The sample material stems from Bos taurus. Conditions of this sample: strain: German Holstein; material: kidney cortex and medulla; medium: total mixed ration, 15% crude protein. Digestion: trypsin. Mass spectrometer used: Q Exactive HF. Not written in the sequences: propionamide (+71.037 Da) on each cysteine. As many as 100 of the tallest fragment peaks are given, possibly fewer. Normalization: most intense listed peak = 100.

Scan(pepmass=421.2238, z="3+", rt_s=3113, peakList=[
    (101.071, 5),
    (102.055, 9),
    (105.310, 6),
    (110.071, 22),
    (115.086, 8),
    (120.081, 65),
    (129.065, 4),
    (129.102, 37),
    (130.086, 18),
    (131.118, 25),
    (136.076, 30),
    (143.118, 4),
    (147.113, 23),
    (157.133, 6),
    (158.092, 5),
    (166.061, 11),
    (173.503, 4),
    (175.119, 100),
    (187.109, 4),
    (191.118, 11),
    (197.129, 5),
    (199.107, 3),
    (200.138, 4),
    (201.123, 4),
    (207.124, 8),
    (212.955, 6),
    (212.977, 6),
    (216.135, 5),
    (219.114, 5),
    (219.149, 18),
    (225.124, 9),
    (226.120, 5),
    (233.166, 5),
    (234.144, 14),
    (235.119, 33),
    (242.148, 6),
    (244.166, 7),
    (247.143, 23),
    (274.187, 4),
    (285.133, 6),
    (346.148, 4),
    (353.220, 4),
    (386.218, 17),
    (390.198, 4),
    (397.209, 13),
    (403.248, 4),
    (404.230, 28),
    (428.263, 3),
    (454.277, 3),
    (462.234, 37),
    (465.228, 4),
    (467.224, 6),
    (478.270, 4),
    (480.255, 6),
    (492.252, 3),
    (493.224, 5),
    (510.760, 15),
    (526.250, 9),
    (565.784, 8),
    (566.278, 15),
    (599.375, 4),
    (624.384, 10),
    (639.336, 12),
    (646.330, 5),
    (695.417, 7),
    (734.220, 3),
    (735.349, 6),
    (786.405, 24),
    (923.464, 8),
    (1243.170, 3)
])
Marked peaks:
147.113  y1
234.144  y2
397.209  y3
199.107  y3²⁺
526.250  y4
639.336  y5
786.405  y6
923.464  y7
462.234  y7²⁺
510.760  y8²⁺
242.148  b2
129.102  y1-H2O
130.086  y1-NH3
216.135  y2-H2O
565.784  y9-H2O²⁺
566.278  y9-NH3²⁺
225.124  b2-NH3
101.071  Imm-Q
102.055  Imm-E
110.071  Imm-H
120.081  Imm-F
136.076  Imm-Y
Top hit: IQPHFLEYSK - high
Modifications: none | Precursor error: -0.6 ppm | Matched intensity: 46% | Backbone bonds with an ion: 8 of 9 | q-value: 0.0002 | Measured neutral mass: 1260.650 Da | Termini: one end was not made by the enzyme | Order taken from the database: I1-Q2